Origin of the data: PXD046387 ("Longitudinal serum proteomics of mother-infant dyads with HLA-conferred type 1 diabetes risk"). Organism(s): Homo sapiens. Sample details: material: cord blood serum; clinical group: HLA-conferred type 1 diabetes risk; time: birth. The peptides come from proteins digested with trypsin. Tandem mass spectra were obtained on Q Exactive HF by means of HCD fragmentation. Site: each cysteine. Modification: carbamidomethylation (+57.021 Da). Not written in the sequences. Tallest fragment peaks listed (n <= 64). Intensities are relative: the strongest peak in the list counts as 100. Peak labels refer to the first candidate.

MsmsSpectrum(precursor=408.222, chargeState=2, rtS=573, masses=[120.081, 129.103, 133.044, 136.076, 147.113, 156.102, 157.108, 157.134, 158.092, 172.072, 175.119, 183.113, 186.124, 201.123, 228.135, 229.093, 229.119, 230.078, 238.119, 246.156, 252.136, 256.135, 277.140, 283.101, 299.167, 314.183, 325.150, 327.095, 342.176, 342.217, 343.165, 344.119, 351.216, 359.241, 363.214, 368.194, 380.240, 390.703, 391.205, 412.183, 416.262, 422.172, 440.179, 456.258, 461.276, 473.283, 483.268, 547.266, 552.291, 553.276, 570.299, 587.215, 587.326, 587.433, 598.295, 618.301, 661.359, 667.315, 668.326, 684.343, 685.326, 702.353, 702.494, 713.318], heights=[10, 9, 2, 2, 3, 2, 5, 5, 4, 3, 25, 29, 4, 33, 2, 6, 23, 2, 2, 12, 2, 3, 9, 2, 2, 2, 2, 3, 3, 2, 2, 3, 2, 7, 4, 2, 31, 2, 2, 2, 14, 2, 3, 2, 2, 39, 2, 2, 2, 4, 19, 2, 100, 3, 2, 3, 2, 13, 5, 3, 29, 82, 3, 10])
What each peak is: y1+ +R = 175.12, y2+ +A = 246.16, y3+ +L = 359.24, y4+ +G = 416.26, y5+ +G = 473.28, y6+ +N = 587.33, y7+ +D = 702.35, b2+ +LD = 229.12, b3+ +N = 343.17, y1-H2O+ = 157.11, y1-NH3+ = 158.09, y3-NH3+ = 342.22, y5-NH3+ = 456.26, y7-H2O+ = 684.34, y7-NH3+ = 685.33, b3-H2O+ = 325.15, b5-NH3+ = 440.18, a2+ = 201.12, internal-NG = 172.07, internal-GGL = 228.14, internal-NGG = 229.09, internal-DN = 230.08, internal-NGGL = 342.18, internal-DNGG = 344.12
Proposed peptide: LDNGGLAR
Assignment confidence: very strong
Runners-up: none close
Modified residues: none; Formula: C33H58N12O12; Monoisotopic mass: 814.4297 Da; Bond coverage: 7 of 7; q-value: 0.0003; Protein: Inter-alpha-trypsin inhibitor heavy chain H4 (ITIH4, Q14624); Precursor neutral mass: 814.429 Da